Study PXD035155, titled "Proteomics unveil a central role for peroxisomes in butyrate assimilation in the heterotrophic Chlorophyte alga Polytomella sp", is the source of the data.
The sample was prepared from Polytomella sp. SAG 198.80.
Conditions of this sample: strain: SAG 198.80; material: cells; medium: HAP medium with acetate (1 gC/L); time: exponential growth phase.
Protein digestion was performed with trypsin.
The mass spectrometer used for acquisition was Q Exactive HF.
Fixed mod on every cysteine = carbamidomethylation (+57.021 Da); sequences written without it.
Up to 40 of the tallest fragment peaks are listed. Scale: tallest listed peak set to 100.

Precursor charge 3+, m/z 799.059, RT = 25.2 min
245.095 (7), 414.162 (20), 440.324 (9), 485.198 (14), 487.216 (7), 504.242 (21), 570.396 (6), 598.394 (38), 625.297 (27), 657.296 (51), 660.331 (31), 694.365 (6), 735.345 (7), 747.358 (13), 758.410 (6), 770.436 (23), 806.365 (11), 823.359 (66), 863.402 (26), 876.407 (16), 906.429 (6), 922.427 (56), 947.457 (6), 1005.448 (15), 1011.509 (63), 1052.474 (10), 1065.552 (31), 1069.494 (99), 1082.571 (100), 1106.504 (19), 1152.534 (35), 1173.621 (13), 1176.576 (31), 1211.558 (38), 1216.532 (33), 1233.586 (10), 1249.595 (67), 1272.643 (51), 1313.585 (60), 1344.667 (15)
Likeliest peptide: KVVISAPSNDAPM[Oxidation]FVM[Dioxidation]GVNNEK
Estimated confidence: 40%
Other contenders: -
Precursor neutral mass: 2394.155 Da
Peak labels:
245.095 7 internal PM[Oxidation]
414.162 20 internal PSND
440.324 9 b(4)
485.198 14 internal PSNDA
487.216 7 y(4)-17
504.242 21 y(4)
570.396 6 a(6)
598.394 38 b(6)
625.297 27 y(11)-64^2+
657.296 51 y(11)^2+
660.331 31 y(6)
694.365 6 ?
735.345 7 ?
747.358 13 ?
758.410 6 ?
770.436 23 ?
806.365 11 ?
823.359 66 y(7)
863.402 26 ?
876.407 16 ?
906.429 6 ?
922.427 56 y(8)
947.457 6 ?
1005.448 15 ?
1011.509 63 ?
1052.474 10 y(9)-17
1065.552 31 b(11)-17
1069.494 99 y(9)
1082.571 100 b(11)
1106.504 19 ?
1152.534 35 y(10)-64
1173.621 13 ?
1176.576 31 ?
1211.558 38 ?
1216.532 33 y(10)
1233.586 10 ?
1249.595 67 y(11)-64
1272.643 51 ?
1313.585 60 y(11)
1344.667 15 ?